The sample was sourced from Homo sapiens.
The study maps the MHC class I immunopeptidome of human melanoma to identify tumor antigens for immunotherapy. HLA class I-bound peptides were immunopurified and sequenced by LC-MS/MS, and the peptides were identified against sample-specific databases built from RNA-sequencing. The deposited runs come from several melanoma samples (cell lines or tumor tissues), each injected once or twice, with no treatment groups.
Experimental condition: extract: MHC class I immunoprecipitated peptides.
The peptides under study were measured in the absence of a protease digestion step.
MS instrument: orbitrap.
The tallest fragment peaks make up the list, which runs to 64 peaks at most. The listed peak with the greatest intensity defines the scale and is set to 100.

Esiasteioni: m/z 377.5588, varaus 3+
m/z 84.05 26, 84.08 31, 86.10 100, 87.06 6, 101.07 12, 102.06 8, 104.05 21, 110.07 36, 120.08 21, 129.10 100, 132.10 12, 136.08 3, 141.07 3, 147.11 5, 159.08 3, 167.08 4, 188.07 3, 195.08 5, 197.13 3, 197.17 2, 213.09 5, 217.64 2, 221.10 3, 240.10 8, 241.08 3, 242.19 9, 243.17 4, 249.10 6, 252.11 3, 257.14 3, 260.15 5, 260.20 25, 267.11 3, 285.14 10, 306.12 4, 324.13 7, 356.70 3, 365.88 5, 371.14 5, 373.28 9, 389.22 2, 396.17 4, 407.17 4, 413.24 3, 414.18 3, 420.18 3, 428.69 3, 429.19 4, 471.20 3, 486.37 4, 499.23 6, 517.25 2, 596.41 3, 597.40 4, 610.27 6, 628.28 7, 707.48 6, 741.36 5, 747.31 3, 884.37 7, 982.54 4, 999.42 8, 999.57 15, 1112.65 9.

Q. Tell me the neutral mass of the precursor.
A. The expression (m/z − 1.00728) × 3 evaluates to 1129.655 Da.

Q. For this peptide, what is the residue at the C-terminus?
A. Leucine or isoleucine, L/I.

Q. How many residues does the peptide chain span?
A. Number of residues: 9.

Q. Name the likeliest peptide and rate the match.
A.
#1 QEMKQIIKI - confident, 99%

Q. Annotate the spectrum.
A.
ion	m/z
y(1)	132.10
y(2)	260.20
y(3)	373.28
y(4)	486.37
b(4)	517.25
b(8)	999.57
y(2)-H2O	242.19
y(2)-NH3	243.17
y(5)-NH3	597.40
b(2)-H2O	240.10
b(2)-NH3	241.08
b(3)-H2O	371.14
b(4)-H2O	499.23
b(5)-NH3	628.28
b(6)-NH3	741.36
b(8)-NH3	982.54
a(1)	101.07
immonium E-H2O	84.05
immonium K-NH3	84.08
immonium L/I	86.10
immonium E	102.06
immonium M	104.05

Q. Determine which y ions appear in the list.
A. y1, y2, y3 and y4.

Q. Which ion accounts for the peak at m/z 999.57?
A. The peak at m/z 999.57 is b(8): the first 8 residues (QEMKQIIK), charge 1+.

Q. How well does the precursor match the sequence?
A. The theoretical m/z is 377.5582, which gives an error of +1.5 ppm.